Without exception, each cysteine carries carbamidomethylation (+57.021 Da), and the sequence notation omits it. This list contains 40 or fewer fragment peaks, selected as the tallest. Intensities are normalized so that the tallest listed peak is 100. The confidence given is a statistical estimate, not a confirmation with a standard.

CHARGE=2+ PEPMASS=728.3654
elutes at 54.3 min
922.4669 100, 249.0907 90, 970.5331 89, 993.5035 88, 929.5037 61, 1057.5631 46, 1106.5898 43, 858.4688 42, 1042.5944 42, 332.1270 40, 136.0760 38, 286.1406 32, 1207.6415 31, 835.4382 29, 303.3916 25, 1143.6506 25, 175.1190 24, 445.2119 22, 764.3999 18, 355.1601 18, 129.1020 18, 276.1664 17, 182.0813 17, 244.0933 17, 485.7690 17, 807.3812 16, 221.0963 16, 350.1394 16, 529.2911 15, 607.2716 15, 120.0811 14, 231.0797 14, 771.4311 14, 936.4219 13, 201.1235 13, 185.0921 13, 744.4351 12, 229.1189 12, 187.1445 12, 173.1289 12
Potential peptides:
* M[+15.9949]TTLASAEM[+15.9949]IVTR 0.99
Mods: oxidation on M1 and oxidation on M9 | Formula: C59H106N16O22S2 | Explained intensity: 64% | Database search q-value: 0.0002 | Order taken from the database: M1-T2, E8-V11
Fragment matches:
922.4669 100 y(8), 249.0907 90 b(2), 970.5331 89 ?, 993.5035 88 y(9), 929.5037 61 y(9)-64, 1057.5631 46 ?, 1106.5898 43 y(10), 858.4688 42 y(8)-64, 1042.5944 42 y(10)-64, 332.1270 40 b(3)-18, 136.0760 38 ?, 286.1406 32 b(3)-64, 1207.6415 31 y(11), 835.4382 29 y(7), 303.3916 25 ?, 1143.6506 25 ?, 175.1190 24 y(1), 445.2119 22 b(4)-18, 764.3999 18 y(6), 355.1601 18 ?, 129.1020 18 ?, 276.1664 17 y(2), 182.0813 17 ?, 244.0933 17 ?, 485.7690 17 ?, 807.3812 16 ?, 221.0963 16 a(2), 350.1394 16 b(3), 529.2911 15 ?, 607.2716 15 ?, 120.0811 14 ?, 231.0797 14 b(2)-18, 771.4311 14 ?, 936.4219 13 ?, 201.1235 13 int(VT), 185.0921 13 b(2)-64, 744.4351 12 ?, 229.1189 12 ?, 187.1445 12 ?, 173.1289 12 int(VT-28)

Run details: Protein digestion was performed with trypsin. Fragmented using HCD.